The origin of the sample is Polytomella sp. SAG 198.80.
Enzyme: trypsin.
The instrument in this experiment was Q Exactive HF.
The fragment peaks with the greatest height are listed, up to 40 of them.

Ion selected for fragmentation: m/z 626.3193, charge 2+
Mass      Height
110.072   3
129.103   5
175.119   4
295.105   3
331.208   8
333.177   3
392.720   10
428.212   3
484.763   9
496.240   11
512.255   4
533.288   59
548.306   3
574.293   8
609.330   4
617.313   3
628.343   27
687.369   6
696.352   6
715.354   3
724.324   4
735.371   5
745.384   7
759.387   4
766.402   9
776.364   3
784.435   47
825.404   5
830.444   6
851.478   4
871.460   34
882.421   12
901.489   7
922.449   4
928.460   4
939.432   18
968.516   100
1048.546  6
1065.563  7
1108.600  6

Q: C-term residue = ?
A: Arginine, written R.

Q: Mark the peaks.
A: y1+ = 175.119, y3+ = 331.208, y5+ = 574.293, y6+ = 687.369, y7+ = 784.435, y7++ = 392.720, y8+ = 871.460, y9+ = 968.516, y9++ = 484.763, y10+ = 1065.563, y10++ = 533.288, y10-NH3+ = 1048.546, precursor-H2O++ = 617.313

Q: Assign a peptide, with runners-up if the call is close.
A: ADPPSPIQDGVR
Confidence: 0.99

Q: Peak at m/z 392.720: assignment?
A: The signal at m/z 392.720 is annotated y7++: the last 7 residues (PIQDGVR), charge 2+.

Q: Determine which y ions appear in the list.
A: y1, y3, y5, y6, y7, y8, y9 and y10.